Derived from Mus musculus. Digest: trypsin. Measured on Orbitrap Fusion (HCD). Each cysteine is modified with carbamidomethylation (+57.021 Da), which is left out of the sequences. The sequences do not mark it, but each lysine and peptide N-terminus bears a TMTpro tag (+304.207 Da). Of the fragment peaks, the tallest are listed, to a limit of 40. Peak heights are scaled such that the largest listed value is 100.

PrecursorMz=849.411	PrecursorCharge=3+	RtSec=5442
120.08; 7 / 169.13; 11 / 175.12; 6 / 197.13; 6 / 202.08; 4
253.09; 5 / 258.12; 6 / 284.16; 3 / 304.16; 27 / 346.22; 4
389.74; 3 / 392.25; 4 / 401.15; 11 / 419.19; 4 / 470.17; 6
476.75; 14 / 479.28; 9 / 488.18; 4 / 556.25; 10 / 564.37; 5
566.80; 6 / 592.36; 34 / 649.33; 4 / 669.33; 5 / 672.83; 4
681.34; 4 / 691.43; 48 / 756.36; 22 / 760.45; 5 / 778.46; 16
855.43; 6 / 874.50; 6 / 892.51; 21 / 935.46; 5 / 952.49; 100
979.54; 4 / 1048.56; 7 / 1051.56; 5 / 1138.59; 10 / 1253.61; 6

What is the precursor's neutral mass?
From (m/z − 1.00728) × 3 we get 2545.211 Da.

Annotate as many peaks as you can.
imm(F)	120.08
VP-CO internal	169.13
y1	175.12
VP internal	197.13
SN internal	202.08
HD internal	253.09
SVP internal	284.16
y2	304.16
b1	392.25
y3	419.19
y8^2+	476.75
b2	479.28
y4	556.25
a3	564.37
b3	592.36
PVSLHD internal	649.33
y5	669.33
b4	691.43
y6	756.36
b5-H2O	760.45
b5	778.46
y7	855.43
b6-H2O	874.50
b6	892.51
y8-NH3	935.46
y8	952.49
b7	979.54
b8-H3PO4	1048.56
y9	1051.56
y10	1138.59
y11	1253.61

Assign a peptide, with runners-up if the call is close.
SSIVSNSS[+79.9663]FDSVPVSLHDER
Chance of being right: 95%

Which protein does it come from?
Rap guanine nucleotide exchange factor 2 (Rapgef2, Q8CHG7), residues 1151 to 1170.

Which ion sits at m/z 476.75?
That peak, m/z 476.75, is y8^2+: the last 8 residues (PVSLHDER), charge 2+.